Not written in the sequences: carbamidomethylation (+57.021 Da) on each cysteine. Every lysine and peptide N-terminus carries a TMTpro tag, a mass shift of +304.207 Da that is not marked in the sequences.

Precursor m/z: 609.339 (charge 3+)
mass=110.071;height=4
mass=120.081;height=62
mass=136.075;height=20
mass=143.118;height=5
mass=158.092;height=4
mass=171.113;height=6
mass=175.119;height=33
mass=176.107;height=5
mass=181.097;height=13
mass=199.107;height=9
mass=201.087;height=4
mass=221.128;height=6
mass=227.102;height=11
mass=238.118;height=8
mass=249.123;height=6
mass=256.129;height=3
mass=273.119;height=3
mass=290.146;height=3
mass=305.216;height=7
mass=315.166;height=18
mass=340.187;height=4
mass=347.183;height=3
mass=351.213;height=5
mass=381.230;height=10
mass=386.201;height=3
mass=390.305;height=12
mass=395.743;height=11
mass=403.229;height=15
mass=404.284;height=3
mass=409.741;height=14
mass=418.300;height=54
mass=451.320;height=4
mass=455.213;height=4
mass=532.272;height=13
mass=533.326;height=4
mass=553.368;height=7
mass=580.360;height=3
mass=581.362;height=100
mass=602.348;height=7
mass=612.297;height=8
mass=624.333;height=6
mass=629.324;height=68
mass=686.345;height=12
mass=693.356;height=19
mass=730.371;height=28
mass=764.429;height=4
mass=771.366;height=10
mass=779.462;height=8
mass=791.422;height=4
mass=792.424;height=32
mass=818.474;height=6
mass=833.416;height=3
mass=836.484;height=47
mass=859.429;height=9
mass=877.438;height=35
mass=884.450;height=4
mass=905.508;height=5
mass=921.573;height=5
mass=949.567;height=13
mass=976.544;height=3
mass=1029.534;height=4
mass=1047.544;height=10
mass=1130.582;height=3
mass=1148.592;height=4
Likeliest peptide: IYPTGLFTPELDR (secure, 99%)
PTMs: only the fixed ones; Chemical formula: C79[13C]7H133N17[15N]2O24; Monoisotopic mass: 1824.9946 Da; Share of listed intensity explained: 79%; Cleavages seen: 12 of 12; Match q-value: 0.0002; Organism: Homo sapiens; Observed mass: 1824.995 Da
Ion assignments:
120.081	imm(F)
136.075	imm(Y)
143.118	int GL-CO
158.092	y1-NH3
171.113	int GL
175.119	y1
181.097	int PT-H2O
199.107	int PT
221.128	int FT-CO
227.102	int PE
238.118	int PTG-H2O
249.123	int FT
256.129	int PTG
273.119	y2-NH3
290.146	y2
305.216	tag ion
315.166	y5++
340.187	int PEL
386.201	y3-NH3
390.305	a1
403.229	y3
418.300	b1
455.213	int PELD
532.272	y4
553.368	a2
581.362	b2
612.297	y5-NH3
629.324	y5
730.371	y6
779.462	b4
818.474	b5-H2O
836.484	b5
859.429	y7-H2O
877.438	y7
921.573	a6
949.567	b6
1029.534	y9-H2O
1047.544	y9
1130.582	y10-H2O
1148.592	y10

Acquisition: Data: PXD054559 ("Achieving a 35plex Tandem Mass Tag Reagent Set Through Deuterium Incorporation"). The biological material was derived from Homo sapiens. Sample conditions: material: cells. Proteolysis: trypsin. Dissociation method: HCD.